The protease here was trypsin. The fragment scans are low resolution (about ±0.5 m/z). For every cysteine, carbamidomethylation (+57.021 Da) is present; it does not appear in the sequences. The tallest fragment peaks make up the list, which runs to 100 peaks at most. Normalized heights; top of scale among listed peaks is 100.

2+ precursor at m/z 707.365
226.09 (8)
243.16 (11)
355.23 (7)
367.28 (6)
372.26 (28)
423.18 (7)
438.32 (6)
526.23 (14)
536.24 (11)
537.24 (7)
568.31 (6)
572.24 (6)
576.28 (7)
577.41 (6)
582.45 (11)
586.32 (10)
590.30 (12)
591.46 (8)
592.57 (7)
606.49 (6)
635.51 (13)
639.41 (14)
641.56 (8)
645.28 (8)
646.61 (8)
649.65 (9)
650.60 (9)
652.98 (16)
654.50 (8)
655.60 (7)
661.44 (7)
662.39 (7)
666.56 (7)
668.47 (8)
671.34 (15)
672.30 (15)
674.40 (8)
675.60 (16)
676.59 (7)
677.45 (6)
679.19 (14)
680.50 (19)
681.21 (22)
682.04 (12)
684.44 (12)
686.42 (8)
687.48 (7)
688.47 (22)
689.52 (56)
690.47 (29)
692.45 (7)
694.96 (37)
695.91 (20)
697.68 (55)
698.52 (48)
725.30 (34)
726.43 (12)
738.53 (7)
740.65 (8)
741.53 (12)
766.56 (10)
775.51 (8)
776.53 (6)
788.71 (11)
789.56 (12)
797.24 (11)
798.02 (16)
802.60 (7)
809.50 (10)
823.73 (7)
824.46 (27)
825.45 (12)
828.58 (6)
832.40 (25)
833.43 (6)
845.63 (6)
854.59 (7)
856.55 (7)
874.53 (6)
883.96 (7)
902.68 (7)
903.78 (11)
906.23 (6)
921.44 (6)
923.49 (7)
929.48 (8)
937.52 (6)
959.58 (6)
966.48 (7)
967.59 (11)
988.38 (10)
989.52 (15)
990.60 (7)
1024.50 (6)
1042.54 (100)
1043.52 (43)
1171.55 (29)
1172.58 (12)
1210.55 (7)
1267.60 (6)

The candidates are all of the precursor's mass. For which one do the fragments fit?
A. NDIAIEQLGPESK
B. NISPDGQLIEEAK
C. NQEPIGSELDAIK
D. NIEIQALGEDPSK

The answer is C, NQEPIGSELDAIK. Match counts for b and y ions: 4 for A, 3 for B, 13 for C and 2 for D.

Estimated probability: 0.99
Marked peaks: 688.47 (y6), 775.51 (y7), 832.40 (y8), 1042.54 (y10), 1171.55 (y11), 586.32 (y11++), 650.60 (y12++), 243.16 (b2), 372.26 (b3), 582.45 (b5), 639.41 (b6), 1267.60 (b12), 671.34 (y6-NH3), 1024.50 (y10-H2O), 226.09 (b2-NH3), 355.23 (b3-NH3), 833.43 (y8 M+1), 1043.52 (y10 M+1), 1172.58 (y11 M+1)